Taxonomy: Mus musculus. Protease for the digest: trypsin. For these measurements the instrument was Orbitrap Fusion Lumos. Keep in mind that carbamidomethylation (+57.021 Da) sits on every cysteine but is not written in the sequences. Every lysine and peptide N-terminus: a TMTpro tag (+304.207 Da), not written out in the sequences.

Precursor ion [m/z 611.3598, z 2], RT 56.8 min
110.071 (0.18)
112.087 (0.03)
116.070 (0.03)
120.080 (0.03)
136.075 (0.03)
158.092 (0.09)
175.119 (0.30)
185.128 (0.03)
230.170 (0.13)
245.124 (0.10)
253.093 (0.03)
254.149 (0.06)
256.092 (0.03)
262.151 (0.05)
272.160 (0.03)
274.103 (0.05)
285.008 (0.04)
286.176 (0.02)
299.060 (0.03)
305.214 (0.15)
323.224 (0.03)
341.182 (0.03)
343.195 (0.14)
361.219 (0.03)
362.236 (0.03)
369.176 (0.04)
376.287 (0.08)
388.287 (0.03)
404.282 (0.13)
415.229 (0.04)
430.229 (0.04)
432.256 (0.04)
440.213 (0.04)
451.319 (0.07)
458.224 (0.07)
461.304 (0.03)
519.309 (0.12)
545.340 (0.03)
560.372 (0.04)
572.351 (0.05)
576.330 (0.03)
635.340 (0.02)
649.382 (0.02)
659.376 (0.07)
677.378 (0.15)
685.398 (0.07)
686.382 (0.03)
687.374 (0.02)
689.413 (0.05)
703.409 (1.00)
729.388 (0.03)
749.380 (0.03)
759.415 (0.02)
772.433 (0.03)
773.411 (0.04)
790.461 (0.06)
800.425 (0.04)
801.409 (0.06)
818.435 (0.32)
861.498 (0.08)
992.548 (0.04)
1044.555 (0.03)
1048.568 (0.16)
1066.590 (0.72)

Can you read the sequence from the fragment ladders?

Converting the precursor at m/z 611.3598 (2+) to neutral mass gives 1220.705 Da.

The y series is read from the C-terminus and starts from water plus a proton (19.018):
y1 175.119: +156.101 = R
y2 262.151: +87.032 = S
y3 361.219: +99.068 = V
y4 432.256: +71.037 = A
y5 545.340: +113.084 = L/I
y 818.435: +273.095 = a mass that would fit C(+57.02) + L/I, or S + W
Final y -> MH+: 403.28 = V with the terminal +304.21

b fragments, read from the N-terminus, starting with one proton (1.007):
b1 404.282: +403.275 = V with the terminal +304.21
b 677.378: +273.096 = a mass that would fit C(+57.02) + L/I, or S + W
b 790.461: +113.083 = L/I
b 861.498: +71.037 = A
Last b ion to MH+ minus water: 342.20 = a gap, not read here

Sequence with mass gaps: V(273.096 Da)LAVSR. I and L are not distinguished.

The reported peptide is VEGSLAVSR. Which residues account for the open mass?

EGS accounts for the 273.096 gap (calc. 273.096).
Peptide mass: 1220.705 Da (calculated).

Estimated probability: 0.99
Interpreted peaks: imm R-NH3 112.087, y1-NH3 158.092, y1 175.119, y2-NH3 245.124, internal-SLA-H2O 254.149, internal-EGS-H2O 256.092, y2 262.151, internal-SLA 272.160, internal-EGS 274.103, cleaved tag 305.214, y3 361.219, a1 376.287, b1 404.282, y4-NH3 415.229, y4 432.256, y5 545.340, a4 649.382, b4 677.378, b5 790.461, y8-H2O 800.425, y8-NH3 801.409, y8 818.435, b6 861.498